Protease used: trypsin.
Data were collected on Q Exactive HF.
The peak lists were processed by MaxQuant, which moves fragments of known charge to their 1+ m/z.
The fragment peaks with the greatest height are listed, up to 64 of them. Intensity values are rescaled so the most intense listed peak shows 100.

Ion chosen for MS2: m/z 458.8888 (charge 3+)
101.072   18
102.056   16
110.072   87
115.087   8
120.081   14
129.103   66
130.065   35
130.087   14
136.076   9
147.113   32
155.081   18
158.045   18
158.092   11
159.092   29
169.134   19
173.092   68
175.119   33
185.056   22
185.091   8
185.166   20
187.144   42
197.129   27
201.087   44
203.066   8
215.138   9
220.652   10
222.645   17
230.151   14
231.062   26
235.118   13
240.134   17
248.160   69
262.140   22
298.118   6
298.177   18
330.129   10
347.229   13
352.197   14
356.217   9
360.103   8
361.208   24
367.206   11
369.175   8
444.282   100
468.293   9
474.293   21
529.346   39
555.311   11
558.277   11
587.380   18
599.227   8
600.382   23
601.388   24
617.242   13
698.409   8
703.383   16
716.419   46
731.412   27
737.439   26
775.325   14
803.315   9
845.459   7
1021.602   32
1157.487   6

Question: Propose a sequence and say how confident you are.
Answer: N(deam)DEKEWQPVTK, probability 98%

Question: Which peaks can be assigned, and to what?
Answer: 147.113: y1 | 248.160: y2 | 347.229: y3 | 444.282: y4 | 222.645: y4^2 | 231.062: b2 | 360.103: b3 | 617.242: b5 | 803.315: b6 | 129.103: y1-H2O | 130.087: y1-NH3 | 230.151: y2-H2O | 555.311: y5-NH3 | 599.227: b5-H2O | 203.066: a2 | 775.325: a6 | 298.177: internal PVT | 101.072: imm Q | 102.056: imm E | 159.092: imm W

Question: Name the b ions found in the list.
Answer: b2, b3, b5 and b6.

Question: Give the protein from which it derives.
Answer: Small ribosomal subunit protein uS5 (BJF96_g712, A0A2J8FMG1), residues 38 to 48.

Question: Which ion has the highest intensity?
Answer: The signal at m/z 444.282 corresponds to y4, namely the last 4 residues (PVTK), charge 1+.